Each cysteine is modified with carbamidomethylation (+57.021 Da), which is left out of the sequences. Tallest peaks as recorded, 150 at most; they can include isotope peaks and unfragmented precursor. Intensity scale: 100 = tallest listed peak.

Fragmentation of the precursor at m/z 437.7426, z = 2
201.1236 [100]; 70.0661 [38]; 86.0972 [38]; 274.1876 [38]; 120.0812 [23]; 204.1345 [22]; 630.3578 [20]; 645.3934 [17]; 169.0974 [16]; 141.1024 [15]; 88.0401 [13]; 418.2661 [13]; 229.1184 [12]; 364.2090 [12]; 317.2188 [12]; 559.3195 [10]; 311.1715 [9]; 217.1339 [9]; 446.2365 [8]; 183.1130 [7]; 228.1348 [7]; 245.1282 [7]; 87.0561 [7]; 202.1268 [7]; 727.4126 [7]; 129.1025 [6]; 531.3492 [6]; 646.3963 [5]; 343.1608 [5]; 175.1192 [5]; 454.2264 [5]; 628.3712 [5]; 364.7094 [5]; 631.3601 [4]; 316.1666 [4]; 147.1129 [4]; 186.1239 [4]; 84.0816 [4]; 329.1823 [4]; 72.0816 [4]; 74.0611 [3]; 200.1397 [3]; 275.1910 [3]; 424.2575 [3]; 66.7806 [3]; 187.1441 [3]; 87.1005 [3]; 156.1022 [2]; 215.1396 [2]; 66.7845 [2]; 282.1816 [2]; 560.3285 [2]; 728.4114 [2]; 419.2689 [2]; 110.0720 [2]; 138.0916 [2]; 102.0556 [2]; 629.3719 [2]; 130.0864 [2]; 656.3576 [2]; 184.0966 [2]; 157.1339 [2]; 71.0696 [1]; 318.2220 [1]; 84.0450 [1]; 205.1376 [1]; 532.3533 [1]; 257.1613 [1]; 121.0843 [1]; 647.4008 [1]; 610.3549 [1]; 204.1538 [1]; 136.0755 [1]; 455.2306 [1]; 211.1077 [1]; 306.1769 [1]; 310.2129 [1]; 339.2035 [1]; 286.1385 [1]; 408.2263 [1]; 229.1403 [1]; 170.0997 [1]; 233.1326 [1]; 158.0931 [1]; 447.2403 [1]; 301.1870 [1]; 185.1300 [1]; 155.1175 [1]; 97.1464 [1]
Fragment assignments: y1 +R (175.12), y2 +V (274.19), y4 +GD (446.24), y5 +I (559.32), y6 +A (630.36), y7 +P (727.41), y7^2 (364.21), b2 +FP (245.13), b3 +A (316.17), y1-NH3 (158.09), y2-NH3 (257.16), a2 (217.13), int PA-CO (141.10), int AI-CO (157.13), int PA (169.10), int AI (185.13), int PAI (282.18), int IGD (286.14), int PAIG (339.20), P immonium (70.07), V immonium (72.08), L/I immonium (86.10), D immonium (88.04), F immonium (120.08), P immonium iso1 (71.07), L/I immonium iso1 (87.10), F immonium iso1 (121.08), int PA iso1 (170.10), y2 iso1 (275.19), y7^2 iso1 (364.71), y4 iso1 (447.24), y6 iso1 (631.36), y7 iso1 (728.41)
Candidate: FPAIGDVR
Match confidence: 0.99
Modified residues: none
Elemental formula: C40H63N11O11
Monoisotopic mass: 873.4709 Da
Precursor error: -0.2 ppm
Backbone bonds with an ion: 6 of 7
Protein match: 5-aminovalerate transaminase (Pden_4414, A1BAD4)
Protein positions: 340-347
Order not shown by the fragments: G5-D6
Looks chimeric with: DLNLTIGK/2 at m/z 437.26, with y1 (147.11), y2 (204.13), b2 (229.12), y3 (317.22), b3 (343.16), y4 (418.27), y5 (531.35), y6 (645.39)

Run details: The sample originates from Paracoccus denitrificans PD1222. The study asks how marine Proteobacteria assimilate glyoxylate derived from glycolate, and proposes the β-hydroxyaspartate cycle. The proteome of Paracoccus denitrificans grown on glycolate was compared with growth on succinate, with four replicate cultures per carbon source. Experimental condition: strain: PD1222; material: cells; time: mid-exponential phase; extract: SDS lysate, tryptic peptides (SP3). Proteins were proteolysed with trypsin. Which instrument? Q Exactive.